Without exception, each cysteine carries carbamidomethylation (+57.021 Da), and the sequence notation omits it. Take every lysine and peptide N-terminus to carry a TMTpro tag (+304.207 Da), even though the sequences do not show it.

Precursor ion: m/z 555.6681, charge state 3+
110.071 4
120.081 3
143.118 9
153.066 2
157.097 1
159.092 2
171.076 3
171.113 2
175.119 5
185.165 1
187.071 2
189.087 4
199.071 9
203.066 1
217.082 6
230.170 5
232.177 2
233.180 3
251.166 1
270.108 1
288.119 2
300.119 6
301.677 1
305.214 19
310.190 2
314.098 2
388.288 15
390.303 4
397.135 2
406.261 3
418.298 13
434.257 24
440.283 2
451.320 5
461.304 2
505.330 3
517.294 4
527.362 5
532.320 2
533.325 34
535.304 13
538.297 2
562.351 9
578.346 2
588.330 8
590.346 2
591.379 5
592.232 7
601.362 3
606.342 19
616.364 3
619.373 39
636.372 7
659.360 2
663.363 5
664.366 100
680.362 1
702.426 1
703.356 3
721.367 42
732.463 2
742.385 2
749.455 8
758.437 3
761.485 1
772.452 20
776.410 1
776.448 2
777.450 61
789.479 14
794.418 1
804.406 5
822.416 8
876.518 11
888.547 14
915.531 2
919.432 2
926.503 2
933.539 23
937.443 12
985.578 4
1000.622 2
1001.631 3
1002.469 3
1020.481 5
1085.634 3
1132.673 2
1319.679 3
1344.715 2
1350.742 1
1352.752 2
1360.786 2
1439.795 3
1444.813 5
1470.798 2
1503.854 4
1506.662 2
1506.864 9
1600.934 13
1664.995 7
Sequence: EVMIVGIGE[Dehydrated]K (good)
Mods: dehydration on E9
Elemental formula: C63[13C]14H131N13[15N]4O20S
Matched intensity: 57%
Backbone bonds with an ion: 9 of 9
Measured neutral mass: 1663.982 Da
Order not fixed by the main ion series: none
Peak labels: 143.118 -> int(GI-CO) | 157.097 -> int(VG) | 171.113 -> int(GI) | 301.677 -> y3-NH3²⁺ | 305.214 -> cleaved tag | 310.190 -> y3²⁺ | 406.261 -> a1 | 434.257 -> b1 | 451.320 -> y1 | 505.330 -> a2 | 533.325 -> b2 | 562.351 -> y2 | 601.362 -> y3-H2O | 619.373 -> y3 | 636.372 -> a3 | 664.366 -> b3 | 732.463 -> y4 | 749.455 -> a4 | 772.452 -> y5-NH3 | 777.450 -> b4 | 789.479 -> y5 | 876.518 -> b5 | 888.547 -> y6 | 915.531 -> b6-H2O | 933.539 -> b6 | 1001.631 -> y7 | 1085.634 -> b8-H2O | 1132.673 -> y8 | 1664.995 -> parent

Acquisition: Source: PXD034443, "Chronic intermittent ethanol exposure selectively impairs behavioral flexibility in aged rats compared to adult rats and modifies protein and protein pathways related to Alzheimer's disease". The analysed material came from Rattus norvegicus. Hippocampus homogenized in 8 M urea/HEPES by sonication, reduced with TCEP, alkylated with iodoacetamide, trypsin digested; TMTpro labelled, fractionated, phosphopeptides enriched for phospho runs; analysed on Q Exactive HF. Experimental condition: material: hippocampus; time: aged (70 weeks old at start); tmt mix: ethanol gavage and water gavage rats; fraction: 17. Cleavage enzyme: trypsin. MS used: Q Exactive HF.